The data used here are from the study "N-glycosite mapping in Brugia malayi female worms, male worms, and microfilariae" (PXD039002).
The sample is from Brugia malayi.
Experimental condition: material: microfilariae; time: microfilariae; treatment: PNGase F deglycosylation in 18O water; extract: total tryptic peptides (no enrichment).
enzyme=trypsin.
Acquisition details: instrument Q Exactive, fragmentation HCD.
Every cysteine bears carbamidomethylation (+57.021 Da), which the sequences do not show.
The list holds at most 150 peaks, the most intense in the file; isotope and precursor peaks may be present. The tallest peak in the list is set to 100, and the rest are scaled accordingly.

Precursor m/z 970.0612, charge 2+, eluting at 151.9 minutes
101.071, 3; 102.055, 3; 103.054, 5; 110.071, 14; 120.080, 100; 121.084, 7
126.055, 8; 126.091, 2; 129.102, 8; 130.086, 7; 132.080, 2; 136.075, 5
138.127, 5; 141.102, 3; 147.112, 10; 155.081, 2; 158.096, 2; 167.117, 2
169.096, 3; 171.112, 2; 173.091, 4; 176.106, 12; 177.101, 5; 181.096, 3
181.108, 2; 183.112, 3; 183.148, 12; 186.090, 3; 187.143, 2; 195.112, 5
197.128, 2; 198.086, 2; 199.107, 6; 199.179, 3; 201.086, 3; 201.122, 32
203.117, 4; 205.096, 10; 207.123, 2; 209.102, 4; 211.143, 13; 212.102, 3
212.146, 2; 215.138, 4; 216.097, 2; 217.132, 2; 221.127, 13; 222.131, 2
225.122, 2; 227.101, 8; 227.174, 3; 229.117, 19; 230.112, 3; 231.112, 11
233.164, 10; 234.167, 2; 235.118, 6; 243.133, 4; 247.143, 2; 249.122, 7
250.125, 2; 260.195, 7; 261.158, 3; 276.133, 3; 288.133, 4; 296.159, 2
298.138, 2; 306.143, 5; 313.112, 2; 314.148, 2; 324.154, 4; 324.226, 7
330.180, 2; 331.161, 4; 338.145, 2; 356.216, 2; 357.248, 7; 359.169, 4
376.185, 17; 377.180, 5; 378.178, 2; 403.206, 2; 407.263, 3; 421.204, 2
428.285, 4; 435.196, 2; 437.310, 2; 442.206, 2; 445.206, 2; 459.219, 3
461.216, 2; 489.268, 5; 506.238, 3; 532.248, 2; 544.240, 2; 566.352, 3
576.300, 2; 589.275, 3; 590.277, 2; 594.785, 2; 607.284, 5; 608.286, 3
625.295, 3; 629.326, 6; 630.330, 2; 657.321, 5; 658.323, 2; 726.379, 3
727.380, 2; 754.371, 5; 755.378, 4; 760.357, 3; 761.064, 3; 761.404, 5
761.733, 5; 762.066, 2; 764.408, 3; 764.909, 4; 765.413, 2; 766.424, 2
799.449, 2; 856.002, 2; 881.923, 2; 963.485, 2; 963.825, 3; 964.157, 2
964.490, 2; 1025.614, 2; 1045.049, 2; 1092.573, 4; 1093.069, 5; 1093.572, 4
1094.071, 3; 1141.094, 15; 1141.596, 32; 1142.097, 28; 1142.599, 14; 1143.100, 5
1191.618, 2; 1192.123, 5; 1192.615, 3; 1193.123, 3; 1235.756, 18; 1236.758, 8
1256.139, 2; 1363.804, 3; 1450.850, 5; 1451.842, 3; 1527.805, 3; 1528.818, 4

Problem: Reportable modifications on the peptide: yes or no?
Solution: No modifications to list.

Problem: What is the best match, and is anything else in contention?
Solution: DIFLSQPILLELEAPLK
Confidence: 99%

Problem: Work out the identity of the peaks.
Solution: 120.080 immonium F, 201.122 a2, 229.117 b2, 1235.756 y11, 376.185 b3, 147.112 y1, 1236.758 y11+i, 129.102 y1-18, 130.086 y1-17, 357.248 y3, 121.084 immonium F+i, 324.226 int. PIL, 260.195 y2, 489.268 b4, 1450.850 y13, 428.285 y4, 102.055 immonium E, 1363.804 y12, 101.071 immonium Q, 1451.842 y13+i, 566.352 int. PILLE, 356.216 int. LLE, 799.449 y7, 298.138 int. EAP, 437.310 int. PILL, 1025.614 y9, 576.300 b5, 856.002 y15^2

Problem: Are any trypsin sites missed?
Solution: No, none.